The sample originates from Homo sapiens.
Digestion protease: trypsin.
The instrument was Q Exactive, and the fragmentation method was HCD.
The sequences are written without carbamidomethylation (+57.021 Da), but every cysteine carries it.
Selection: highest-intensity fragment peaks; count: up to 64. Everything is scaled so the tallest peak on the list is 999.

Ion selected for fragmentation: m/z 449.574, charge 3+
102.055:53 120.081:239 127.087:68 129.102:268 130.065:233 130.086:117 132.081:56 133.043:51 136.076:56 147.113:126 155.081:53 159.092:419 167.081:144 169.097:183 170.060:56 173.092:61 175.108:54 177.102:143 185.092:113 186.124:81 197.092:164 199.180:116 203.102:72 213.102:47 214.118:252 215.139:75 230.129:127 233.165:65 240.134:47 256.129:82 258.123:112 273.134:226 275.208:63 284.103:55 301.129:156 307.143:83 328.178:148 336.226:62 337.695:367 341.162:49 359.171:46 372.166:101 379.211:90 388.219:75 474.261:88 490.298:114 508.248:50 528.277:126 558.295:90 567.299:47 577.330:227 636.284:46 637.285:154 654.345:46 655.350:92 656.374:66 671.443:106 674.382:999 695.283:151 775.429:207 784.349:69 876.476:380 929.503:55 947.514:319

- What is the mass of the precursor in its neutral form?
  The value is 1345.700 Da, the product of (m/z − 1.00728) and 3.

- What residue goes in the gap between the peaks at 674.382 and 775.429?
  For a gap of 101.047, the match is threonine (T), with residue mass 101.048.

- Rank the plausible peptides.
  VNWATTPSSQKK - very high

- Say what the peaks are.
  147.113 [y1]; 275.208 [y2]; 490.298 [y4]; 577.330 [y5]; 674.382 [y6]; 337.695 [y6^2]; 775.429 [y7]; 388.219 [y7^2]; 876.476 [y8]; 947.514 [y9]; 474.261 [y9^2]; 567.299 [y10^2]; 214.118 [b2]; 129.102 [y1-H2O]; 130.086 [y1-NH3]; 656.374 [y6-H2O]; 379.211 [y7-H2O^2]; 929.503 [y9-H2O]; 558.295 [y10-H2O^2]; 197.092 [b2-NH3]; 186.124 [a2]; 155.081 [int AT-H2O]; 167.081 [int PS-H2O]; 173.092 [int AT]; 175.108 [int TT-CO]; 185.092 [int PS]; 203.102 [int TT]; 230.129 [int WA-CO]; 258.123 [int WA]; 273.134 [int NW-CO]; 301.129 [int NW]; 341.162 [int WAT-H2O]; 359.171 [int WAT]; 372.166 [int NWA]; 528.277 [int PSSQK]; 159.092 [immonium W]

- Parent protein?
  Cytotoxic granule associated RNA binding protein TIA1 (TIA1, P31483), residues 78 to 89; it is shared, with other genes numbering 1.

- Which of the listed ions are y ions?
  y1, y2, y4, y5, y6, y7, y8, y9 and y10.